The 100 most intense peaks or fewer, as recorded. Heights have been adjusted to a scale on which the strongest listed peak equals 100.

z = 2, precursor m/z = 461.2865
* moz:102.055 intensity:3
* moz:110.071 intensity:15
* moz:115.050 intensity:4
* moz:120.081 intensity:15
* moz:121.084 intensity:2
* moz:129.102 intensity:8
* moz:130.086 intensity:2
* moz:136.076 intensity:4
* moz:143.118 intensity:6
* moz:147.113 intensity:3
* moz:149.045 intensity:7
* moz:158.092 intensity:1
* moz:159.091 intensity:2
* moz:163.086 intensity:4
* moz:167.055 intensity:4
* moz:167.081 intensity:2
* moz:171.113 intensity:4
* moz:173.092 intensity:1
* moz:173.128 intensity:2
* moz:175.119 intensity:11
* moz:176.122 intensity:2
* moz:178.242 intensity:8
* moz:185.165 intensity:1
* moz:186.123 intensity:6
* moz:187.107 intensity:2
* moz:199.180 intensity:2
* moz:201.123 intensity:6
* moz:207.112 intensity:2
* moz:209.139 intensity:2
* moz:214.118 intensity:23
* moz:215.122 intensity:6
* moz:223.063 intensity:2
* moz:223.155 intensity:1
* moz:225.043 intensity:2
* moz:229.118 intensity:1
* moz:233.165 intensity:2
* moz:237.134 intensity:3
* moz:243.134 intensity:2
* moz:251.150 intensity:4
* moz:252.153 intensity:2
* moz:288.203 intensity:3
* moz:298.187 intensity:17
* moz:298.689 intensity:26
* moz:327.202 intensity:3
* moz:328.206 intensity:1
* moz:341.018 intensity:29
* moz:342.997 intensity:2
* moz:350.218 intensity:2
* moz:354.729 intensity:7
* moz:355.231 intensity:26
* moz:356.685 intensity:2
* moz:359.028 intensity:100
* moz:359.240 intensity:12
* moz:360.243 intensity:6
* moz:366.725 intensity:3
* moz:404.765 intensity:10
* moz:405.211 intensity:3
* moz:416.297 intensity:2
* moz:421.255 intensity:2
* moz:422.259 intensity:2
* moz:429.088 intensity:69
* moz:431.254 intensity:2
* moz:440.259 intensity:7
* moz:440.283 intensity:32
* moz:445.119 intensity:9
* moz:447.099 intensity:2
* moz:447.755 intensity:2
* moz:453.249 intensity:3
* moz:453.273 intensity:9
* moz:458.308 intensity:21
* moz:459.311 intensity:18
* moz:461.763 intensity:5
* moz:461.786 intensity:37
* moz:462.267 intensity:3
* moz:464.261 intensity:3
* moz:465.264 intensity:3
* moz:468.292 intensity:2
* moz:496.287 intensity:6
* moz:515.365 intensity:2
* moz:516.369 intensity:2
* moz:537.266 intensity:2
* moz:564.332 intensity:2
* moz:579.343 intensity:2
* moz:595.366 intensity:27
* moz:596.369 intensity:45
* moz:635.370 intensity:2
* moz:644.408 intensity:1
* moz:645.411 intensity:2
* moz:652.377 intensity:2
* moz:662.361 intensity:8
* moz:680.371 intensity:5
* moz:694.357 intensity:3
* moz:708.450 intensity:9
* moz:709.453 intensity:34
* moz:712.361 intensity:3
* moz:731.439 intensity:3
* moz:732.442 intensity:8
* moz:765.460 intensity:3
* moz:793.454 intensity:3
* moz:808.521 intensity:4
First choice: (carb)-AVLHVALR
Estimated probability: 85%
Other contenders: other - 15%
Molecular formula: C41H72N14O10 | Monoisotopic mass: 920.5556 Da | Matched intensity: 21% | Bonds covered: 7 of 7 | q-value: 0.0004 | Species: Homo sapiens | Precursor neutral mass: 920.558 Da | Order taken from the database: none
Explained peaks: Imm-H (110.071), b1 (115.050), y1-NH3 (158.092), y1 (175.119), y1 iso1 (176.122), a2 (186.123), b2 (214.118), b2 iso1 (215.122), y2 (288.203), y5 2+ (298.187), b3 (327.202), b3 iso1 (328.206), internal-VLH (350.218), y6 2+ (354.729), y3 (359.240), y3 iso1 (360.243), internal-LHVA (421.255), y4 (458.308), b4 (464.261), y5 (595.366), y6 (708.450)

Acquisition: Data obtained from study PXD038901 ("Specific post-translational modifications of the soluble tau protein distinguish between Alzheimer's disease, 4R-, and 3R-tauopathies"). Biological source: Homo sapiens. Sample details: material: post mortem brain cortex. Digestion was done with trypsin. Mass spectrometer Orbitrap Fusion Lumos, fragmentation HCD.